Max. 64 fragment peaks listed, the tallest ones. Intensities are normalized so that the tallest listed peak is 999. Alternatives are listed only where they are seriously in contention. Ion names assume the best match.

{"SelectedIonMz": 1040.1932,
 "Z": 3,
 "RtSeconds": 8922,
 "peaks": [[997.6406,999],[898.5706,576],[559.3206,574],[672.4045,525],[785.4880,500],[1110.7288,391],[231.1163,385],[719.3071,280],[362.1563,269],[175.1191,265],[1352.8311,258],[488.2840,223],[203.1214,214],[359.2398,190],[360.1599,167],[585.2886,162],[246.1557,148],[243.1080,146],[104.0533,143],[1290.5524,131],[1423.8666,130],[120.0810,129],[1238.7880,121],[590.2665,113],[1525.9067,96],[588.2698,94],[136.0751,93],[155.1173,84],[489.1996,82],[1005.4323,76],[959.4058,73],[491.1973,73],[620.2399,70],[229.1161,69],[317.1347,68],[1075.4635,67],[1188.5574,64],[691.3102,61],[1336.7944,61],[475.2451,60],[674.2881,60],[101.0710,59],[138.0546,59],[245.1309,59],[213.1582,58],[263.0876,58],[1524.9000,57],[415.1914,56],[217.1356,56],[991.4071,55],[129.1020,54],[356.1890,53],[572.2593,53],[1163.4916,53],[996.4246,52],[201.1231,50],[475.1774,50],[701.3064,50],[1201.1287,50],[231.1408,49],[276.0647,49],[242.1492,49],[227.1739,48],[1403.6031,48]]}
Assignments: y(9) 997.6406 | y(8) 898.5706 | y(5) 559.3206 | y(6) 672.4045 | y(7) 785.4880 | y(10) 1110.7288 | b(2) 231.1163 | b(6) 719.3071 | b(3) 362.1563 | y(1) 175.1191 | y(12) 1352.8311 | y(4) 488.2840 | a(2) 203.1214 | y(3) 359.2398 | int(MLD) 360.1599 | int(PTTGLD) 585.2886 | y(2) 246.1557 | int(NQ) 243.1080 | imm. M 104.0533 | y(13) 1423.8666 | y(11) 1238.7880 | b(5) 590.2665 | y(14) M+1 1525.9067 | int(MLDE) 489.1996 | int(MMLD) 491.1973 | int(LD) 229.1161 | b(11) 1188.5574 | b(4) 475.2451 | imm. Q 101.0710 | int(ML) 245.1309 | int(IV) 213.1582 | int(MM) 263.0876 | y(14) 1524.9000 | int(TANQ) 415.1914 | int(ML-CO) 217.1356 | b(5)-H2O 572.2593 | int(LD-CO) 201.1231 | b(6)-H2O 701.3064 | int(DC(cam)) 276.0647 | int(QI) 242.1492 | int(LL) 227.1739
Proposed peptides:
1. VMMLDEPTTGLDC(cam)MTANQIVLLLAELAR (0.99)
Mods: carbamidomethylation on C13
Monoisotopic mass: 3117.5582 Da
Mass error: -0.1 ppm
Explained intensity: 83%
Cleavages seen: 20 of 27
Source protein: ATP-binding cassette sub-family G member 5 (Abcg5, Q99PE8)
Residues: 214-241
Measured neutral mass: 3117.558 Da

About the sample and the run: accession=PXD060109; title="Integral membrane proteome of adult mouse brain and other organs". Organism(s): Mus musculus. Conditions of this sample: genotype: wild type; material: intestine; extract: integral membrane fraction (carbonate-extracted); time: adult. The protease here was trypsin.